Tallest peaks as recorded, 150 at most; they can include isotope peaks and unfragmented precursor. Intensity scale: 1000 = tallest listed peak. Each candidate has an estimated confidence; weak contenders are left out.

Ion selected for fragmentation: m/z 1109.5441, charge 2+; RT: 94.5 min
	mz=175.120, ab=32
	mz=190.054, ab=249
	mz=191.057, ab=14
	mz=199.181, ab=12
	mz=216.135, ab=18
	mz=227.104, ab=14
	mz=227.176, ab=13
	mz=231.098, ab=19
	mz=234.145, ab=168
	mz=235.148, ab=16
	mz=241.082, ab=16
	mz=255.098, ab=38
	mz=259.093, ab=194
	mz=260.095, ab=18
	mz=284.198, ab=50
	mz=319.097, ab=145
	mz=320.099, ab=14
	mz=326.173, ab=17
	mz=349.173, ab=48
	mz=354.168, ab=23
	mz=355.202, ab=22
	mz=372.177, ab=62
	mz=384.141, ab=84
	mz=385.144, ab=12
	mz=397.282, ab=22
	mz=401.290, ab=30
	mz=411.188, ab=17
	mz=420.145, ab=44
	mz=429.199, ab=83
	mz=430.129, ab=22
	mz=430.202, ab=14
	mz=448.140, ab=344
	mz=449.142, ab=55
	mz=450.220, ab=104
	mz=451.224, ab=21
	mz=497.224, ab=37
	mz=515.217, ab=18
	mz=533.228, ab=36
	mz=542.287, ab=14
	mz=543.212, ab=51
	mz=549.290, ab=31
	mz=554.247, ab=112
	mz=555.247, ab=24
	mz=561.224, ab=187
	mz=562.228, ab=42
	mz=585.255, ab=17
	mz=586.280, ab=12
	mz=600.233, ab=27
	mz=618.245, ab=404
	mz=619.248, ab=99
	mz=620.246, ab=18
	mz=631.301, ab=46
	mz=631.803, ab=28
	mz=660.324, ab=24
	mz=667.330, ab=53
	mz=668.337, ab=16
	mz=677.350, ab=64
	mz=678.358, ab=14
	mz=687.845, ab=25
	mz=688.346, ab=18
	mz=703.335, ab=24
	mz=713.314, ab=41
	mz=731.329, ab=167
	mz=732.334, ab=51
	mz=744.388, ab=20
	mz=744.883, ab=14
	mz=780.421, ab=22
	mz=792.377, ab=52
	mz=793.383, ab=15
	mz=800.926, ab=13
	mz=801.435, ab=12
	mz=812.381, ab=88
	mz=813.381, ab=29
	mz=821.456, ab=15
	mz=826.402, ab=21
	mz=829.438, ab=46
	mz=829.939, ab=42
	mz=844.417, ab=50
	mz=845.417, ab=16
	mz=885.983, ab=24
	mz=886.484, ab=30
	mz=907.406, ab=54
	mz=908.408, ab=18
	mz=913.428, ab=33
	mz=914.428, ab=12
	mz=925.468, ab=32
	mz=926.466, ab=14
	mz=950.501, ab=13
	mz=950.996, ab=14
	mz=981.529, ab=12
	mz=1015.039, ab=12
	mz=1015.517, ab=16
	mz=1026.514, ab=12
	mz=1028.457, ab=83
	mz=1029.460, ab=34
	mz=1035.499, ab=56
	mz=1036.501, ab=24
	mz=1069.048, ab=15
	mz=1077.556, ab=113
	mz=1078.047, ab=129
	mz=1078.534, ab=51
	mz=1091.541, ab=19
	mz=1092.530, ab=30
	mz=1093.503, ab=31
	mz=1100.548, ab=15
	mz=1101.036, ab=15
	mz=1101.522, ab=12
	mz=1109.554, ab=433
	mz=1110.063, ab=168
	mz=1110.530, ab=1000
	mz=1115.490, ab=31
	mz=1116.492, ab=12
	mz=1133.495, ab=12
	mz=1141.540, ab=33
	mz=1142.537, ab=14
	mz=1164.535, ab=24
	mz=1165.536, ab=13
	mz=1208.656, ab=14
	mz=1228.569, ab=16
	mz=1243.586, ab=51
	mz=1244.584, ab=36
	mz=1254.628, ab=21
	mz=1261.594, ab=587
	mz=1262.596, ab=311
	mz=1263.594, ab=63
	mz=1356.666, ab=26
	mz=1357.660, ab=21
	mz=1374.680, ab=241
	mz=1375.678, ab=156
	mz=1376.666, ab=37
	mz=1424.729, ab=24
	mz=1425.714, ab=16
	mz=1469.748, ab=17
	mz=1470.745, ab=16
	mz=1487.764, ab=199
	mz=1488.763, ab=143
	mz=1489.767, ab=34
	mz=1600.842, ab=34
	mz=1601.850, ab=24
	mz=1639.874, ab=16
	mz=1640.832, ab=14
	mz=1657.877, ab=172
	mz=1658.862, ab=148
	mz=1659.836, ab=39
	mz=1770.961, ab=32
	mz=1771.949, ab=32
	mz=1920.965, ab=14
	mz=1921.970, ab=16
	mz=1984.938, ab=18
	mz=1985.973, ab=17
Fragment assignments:
190.054,b1+
191.057,b1+ isotope
199.181,internal II-CO
216.135,y2-H2O+
227.104,internal PE
227.176,internal II
231.098,internal EE-CO
234.145,y2+
235.148,y2+ isotope
241.082,internal EE-H2O
255.098,b2-CH4SO+
259.093,internal EE
260.095,internal EE isotope
284.198,internal IGI
319.097,b2+
320.099,b2+ isotope
349.173,y3+
354.168,internal EEI-H2O
372.177,internal EEI
384.141,b3-CH4SO+
385.144,b3-CH4SO+ isotope
397.282,internal IGII
420.145,a3+
429.199,internal EEIG
430.129,b3-H2O+
430.202,internal EEIG isotope
448.140,b3+
449.142,b3+ isotope
450.220,y4+
451.224,y4+ isotope
497.224,b4-CH4SO+
533.228,a4+
543.212,b4-H2O+
549.290,y5+
554.247,b5-CH4SO+
555.247,b5-CH4SO+ isotope
561.224,b4+
562.228,b4+ isotope
585.255,internal PEKDD
600.233,b5-H2O+
618.245,b5+
619.248,b5+ isotope
620.246,b5+ 2nd isotope
631.301,y11++
631.803,y11++ isotope
660.324,y6-NH3+
667.330,b6-CH4SO+
668.337,b6-CH4SO+ isotope
677.350,y6+
678.358,y6+ isotope
687.845,y12++
688.346,y12++ isotope
703.335,a6+
713.314,b6-H2O+
731.329,b6+
732.334,b6+ isotope
744.388,y13++
744.883,y13++ isotope
780.421,b7-CH4SO+
792.377,y7+
793.383,y7+ isotope
800.926,y14++
801.435,y14++ isotope
826.402,b7-H2O+
829.438,y15++
829.939,y15++ isotope
844.417,b7+
845.417,b7+ isotope
885.983,y16++
886.484,y16++ isotope
907.406,y8+
908.408,y8+ isotope
950.501,y17++
950.996,y17++ isotope
1035.499,y9+
1036.501,y9+ isotope
1100.548,precursor-H2O++
1101.036,precursor-NH3++
1164.535,y10+
1165.536,y10+ isotope
1243.586,y11-H2O+
1244.584,y11-H2O+ isotope
1261.594,y11+
1262.596,y11+ isotope
1263.594,y11+ 2nd isotope
1356.666,y12-H2O+
1357.660,y12-H2O+ isotope
1374.680,y12+
1375.678,y12+ isotope
1469.748,y13-H2O+
1470.745,y13-H2O+ isotope
1487.764,y13+
1488.763,y13+ isotope
1489.767,y13+ 2nd isotope
1600.842,y14+
1601.850,y14+ isotope
1640.832,y15-NH3+
1657.877,y15+
1770.961,y16+
1984.938,b17+
First choice: [+42.0106]-M[+15.9949]EEIGIILPEKDDQVTDSK
How sure: 99%
Modifications: acetylation on the N-terminus and oxidation on M1 | Molecular formula: C94H156N22O37S | Monoisotopic mass: 2217.0722 Da | Error: +0.6 ppm | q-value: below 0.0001 | Protein's organism: Bombyx mori | Precursor neutral mass: 2217.074 Da

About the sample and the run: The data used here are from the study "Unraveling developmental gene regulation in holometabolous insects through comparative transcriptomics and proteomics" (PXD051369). The sample under study is from Bombyx mori. Sample conditions: material: whole animal; time: pupa, day 3 post-pupation; stage: pupa. The sample was digested using trypsin. Fragmentation by HCD; spectra measured on Orbitrap Exploris 480.